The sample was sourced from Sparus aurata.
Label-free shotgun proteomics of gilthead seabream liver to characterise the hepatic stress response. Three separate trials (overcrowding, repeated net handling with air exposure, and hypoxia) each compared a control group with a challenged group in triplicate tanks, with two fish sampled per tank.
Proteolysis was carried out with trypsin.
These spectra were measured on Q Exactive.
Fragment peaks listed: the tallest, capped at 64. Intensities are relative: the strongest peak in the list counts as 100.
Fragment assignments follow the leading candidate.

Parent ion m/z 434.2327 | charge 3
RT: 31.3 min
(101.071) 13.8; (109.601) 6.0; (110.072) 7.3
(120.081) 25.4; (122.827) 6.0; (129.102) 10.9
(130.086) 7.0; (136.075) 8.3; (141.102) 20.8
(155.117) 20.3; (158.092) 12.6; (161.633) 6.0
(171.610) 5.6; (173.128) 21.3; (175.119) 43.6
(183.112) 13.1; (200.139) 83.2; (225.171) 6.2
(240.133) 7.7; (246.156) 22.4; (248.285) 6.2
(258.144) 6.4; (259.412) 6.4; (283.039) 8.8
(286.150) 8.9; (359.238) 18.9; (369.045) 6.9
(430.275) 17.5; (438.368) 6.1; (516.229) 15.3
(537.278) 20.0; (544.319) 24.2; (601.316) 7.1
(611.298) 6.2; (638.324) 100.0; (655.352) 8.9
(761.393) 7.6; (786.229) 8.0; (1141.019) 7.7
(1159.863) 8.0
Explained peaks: 175.119 -> y1 +R, 246.156 -> y2 +A, 359.238 -> y3 +L, 430.275 -> y4 +A, 544.319 -> y5 +N, 258.144 -> b2 +KE, 516.229 -> b4 +EE, 158.092 -> y1-NH3, 171.610 -> y3-NH3++, 655.352 -> y6-NH3, 240.133 -> b2-H2O, 611.298 -> b5-H2O, 101.071 -> imm(Q)
Top candidate: KEEELQNALAR
ID confidence: 0.99
Modifications: none
Elemental formula: C54H93N17O20
Error: -1.5 ppm
Measured neutral mass: 1299.676 Da
Residues the ladder does not order: K1-E2, L5-Q6